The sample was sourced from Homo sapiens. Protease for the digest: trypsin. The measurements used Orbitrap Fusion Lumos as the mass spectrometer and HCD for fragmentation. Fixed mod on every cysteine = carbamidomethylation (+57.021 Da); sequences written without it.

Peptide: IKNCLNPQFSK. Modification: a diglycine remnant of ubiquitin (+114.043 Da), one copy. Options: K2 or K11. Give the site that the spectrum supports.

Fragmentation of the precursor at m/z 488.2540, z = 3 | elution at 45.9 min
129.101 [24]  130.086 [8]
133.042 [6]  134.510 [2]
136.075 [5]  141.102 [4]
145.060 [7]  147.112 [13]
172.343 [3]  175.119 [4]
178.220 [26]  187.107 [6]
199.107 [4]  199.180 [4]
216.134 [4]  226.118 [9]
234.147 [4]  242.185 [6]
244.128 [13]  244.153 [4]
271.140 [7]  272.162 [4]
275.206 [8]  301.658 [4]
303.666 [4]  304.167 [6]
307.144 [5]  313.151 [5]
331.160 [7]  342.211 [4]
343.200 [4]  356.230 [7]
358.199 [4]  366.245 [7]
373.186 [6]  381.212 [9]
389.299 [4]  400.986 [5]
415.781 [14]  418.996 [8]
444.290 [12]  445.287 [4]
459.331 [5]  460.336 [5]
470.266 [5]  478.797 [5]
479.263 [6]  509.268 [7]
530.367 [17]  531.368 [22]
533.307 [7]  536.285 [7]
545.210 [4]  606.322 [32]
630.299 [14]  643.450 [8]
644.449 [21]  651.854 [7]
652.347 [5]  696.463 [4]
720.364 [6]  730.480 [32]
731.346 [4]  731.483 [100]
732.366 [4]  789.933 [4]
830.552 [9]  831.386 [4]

The assignment to K2 agrees with y1 at 147.112, y5 at 606.322 and b4 at 630.299, while the assignment to K11 does not. The modification lies on K2, hence IK(gg)NCLNPQFSK.

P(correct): 99%
Labelled peaks: 147.112 is y1 | 234.147 is y2 | 381.212 is y3 | 509.268 is y4 | 606.322 is y5 | 303.666 is y5^2+ | 720.364 is y6 | 356.230 is b2 | 470.266 is b3 | 630.299 is b4 | 129.101 is y1-18 | 130.086 is y1-17 | 216.134 is y2-18 | 307.144 is b4-17^2+ | 133.042 is immonium C(cam)
Probable co-eluting peptide: SGVSLAALKK, 2+, precursor 487.31. Ions: 145.060 is b2 | 244.128 is b3 | 275.206 is y2 | 331.160 is b4 | 530.367 is y5 | 643.450 is y6 | 730.480 is y7